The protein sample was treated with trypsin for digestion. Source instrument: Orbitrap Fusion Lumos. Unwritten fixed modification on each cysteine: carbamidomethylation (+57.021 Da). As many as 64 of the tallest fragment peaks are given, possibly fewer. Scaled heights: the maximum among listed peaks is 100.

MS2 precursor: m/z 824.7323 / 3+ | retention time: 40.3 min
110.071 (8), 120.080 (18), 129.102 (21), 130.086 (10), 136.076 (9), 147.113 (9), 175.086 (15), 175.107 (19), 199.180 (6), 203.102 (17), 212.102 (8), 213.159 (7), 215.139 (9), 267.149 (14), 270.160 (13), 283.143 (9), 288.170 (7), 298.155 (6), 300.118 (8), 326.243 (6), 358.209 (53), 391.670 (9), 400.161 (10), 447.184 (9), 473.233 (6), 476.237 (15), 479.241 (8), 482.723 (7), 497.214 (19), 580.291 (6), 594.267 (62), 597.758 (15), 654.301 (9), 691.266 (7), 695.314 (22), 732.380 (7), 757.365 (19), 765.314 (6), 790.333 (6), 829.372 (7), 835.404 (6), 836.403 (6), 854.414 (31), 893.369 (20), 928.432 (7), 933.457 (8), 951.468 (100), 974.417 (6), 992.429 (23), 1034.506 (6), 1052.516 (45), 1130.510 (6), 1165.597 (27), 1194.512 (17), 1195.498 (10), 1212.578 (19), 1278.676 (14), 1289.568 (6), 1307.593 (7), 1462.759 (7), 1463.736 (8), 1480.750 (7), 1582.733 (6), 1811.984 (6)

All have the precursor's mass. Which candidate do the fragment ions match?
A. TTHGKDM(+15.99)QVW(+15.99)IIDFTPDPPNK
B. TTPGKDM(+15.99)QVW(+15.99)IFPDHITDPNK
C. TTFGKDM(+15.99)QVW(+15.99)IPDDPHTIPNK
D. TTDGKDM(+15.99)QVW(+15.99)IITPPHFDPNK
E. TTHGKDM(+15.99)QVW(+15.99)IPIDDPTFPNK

D fits best. Count the b and y ions that match: 3 for A, 4 for B, 3 for C, 20 for D and 3 for E.

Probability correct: 0.90
Matched peaks: y8+ 951.468, internal-PPHFD 594.267, y3+ 358.209, y9+ 1052.516, y7+ 854.414, y10+ 1165.597, b9+ 992.429, y1-H2O+ 129.102, b8+ 893.369, internal-PHFD 497.214, a2+ 175.107, y6+ 757.365, imm F 120.080, b10+ 1194.512, b2+ 203.102, y8++ 476.237, b10++ 597.758, y11+ 1278.676, internal-HFD 400.161, y1-NH3+ 130.086, b11++ 654.301, b8++ 447.184, y1+ 147.113, internal-IT 215.139, y8-H2O+ 933.457, y12-NH3+ 1463.736, internal-PN 212.102, b3-H2O+ 300.118, imm H 110.071, internal-PPHF 479.241, b8-CH4SO+ 829.372, y12-H2O+ 1462.759, y12+ 1480.750, b11+ 1307.593, b9-CH4SO+ 928.432, b10-CH4SO+ 1130.510, b9-H2O+ 974.417, b7+ 765.314, y7-H2O+ 836.403, y9-H2O+ 1034.506, y4+ 473.233